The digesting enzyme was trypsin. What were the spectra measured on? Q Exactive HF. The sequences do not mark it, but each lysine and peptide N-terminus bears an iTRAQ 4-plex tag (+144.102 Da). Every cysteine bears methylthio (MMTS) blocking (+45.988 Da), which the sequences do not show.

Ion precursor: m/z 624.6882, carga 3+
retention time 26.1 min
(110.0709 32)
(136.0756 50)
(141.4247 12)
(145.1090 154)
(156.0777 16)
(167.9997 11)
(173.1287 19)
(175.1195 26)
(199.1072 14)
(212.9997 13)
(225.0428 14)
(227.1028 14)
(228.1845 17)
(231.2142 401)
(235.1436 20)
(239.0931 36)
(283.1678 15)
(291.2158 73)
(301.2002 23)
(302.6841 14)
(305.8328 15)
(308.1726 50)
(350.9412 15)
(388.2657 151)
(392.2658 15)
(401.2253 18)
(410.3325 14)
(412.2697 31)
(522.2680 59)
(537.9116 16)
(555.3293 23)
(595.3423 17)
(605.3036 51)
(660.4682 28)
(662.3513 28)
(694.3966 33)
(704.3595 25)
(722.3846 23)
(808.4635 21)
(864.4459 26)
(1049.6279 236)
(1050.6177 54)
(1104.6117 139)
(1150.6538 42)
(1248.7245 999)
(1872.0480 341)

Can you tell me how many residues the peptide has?
12 amino acid residues.

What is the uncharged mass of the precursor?
With 1.00728 as the proton mass, (m/z − 1.00728) × 3 = 1871.043 Da.

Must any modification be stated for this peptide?
No, nothing to report.

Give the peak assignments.
136.08 [imm Y]; 145.11 [tag ion]; 291.22 [y1+]; 308.17 [b1+]; 388.27 [y2+]; 412.27 [y4++]; 522.27 [b3+]; 605.30 [b4-H2O+]; 660.47 [y3+]; 704.36 [b5-H2O+]; 722.38 [b5+]; 1049.63 [y6+]; 1150.65 [y7+]; 1872.05 [parent+]

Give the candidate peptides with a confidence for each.
YVDTVTPEYKPK, probability 99%

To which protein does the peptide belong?
ATP synthase subunit d, mitochondrial (CAMPLR22A2D_LOCUS2925, A0A9R1EUU0, Triticum aestivum), residues 90 to 101; number of other genes with the same peptide: 1.

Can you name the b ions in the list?
b1, b3 and b5.

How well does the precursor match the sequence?
Error +1.2 ppm vs. calculated m/z 624.6875.